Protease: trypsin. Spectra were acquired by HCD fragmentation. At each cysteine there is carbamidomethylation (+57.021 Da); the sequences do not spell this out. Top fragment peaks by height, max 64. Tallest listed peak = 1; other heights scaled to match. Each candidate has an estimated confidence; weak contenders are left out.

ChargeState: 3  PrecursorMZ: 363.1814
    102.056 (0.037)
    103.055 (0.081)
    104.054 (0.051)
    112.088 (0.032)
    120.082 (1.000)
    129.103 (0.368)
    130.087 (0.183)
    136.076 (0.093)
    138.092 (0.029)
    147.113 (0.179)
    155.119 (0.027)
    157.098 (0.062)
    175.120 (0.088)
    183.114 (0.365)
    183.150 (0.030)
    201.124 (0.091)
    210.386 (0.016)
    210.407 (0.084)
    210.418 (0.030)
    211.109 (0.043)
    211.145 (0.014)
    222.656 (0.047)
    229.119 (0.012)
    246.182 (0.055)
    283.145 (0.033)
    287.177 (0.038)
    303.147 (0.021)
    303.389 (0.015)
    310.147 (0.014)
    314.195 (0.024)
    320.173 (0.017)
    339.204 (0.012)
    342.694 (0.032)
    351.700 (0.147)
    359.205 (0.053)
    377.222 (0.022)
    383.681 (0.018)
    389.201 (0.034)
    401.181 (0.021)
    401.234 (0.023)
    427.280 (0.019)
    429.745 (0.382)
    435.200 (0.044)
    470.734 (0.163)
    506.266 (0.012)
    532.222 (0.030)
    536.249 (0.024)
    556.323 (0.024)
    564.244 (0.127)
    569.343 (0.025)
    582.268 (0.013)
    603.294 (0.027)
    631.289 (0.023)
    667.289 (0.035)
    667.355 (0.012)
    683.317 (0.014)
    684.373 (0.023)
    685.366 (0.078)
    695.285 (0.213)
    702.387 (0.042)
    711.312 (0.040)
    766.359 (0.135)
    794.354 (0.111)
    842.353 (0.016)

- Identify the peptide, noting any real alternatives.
  FYRDEMVK - 99%

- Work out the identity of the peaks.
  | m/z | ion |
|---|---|
| 102.056 | imm E |
| 104.054 | imm M |
| 112.088 | imm R-NH3 |
| 120.082 | imm F |
| 129.103 | y1-H2O |
| 130.087 | y1-NH3 |
| 136.076 | imm Y |
| 147.113 | y1 |
| 246.182 | y2 |
| 283.145 | a2 |
| 377.222 | y3 |
| 389.201 | y6++ |
| 401.181 | internal RDE |
| 435.200 | internal YRD |
| 470.734 | y7++ |
| 506.266 | y4 |
| 532.222 | internal RDEM |
| 564.244 | internal YRDE |
| 582.268 | b4 |
| 683.317 | a5 |
| 711.312 | b5 |
| 842.353 | b6 |

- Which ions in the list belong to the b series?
  b4, b5 and b6.

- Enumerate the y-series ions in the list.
  y1, y2, y3, y4, y6 and y7.

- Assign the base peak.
  m/z: 120.082 | Ion: imm F | Description: the immonium ion of phenylalanine